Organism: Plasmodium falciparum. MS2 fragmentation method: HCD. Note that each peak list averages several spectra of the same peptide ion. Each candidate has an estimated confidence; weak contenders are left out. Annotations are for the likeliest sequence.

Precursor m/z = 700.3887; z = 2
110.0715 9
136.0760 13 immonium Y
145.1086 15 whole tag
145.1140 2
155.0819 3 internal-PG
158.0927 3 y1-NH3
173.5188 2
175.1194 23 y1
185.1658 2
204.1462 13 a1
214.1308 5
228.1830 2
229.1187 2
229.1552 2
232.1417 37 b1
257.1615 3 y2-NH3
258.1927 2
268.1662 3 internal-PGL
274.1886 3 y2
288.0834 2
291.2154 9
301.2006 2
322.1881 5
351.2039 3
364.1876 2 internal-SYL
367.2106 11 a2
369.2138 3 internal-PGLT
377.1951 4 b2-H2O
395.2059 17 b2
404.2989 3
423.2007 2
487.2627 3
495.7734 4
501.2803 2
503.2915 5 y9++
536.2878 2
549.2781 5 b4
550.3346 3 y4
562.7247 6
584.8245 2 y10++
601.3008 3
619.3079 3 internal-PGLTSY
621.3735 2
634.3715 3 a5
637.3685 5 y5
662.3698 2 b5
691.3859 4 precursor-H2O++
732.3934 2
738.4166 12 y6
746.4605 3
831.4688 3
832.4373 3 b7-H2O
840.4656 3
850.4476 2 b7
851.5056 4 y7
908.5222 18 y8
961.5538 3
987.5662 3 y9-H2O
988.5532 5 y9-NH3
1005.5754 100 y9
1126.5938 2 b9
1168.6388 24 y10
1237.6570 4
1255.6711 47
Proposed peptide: [iTRAQ4plex]-SYPGLTSYLVR (almost certain)
Mods: an iTRAQ 4-plex tag on the N-terminus
Elemental formula: C62[13C]3H102N15[15N]O18
Order not fixed by the main ion series: Y8-L9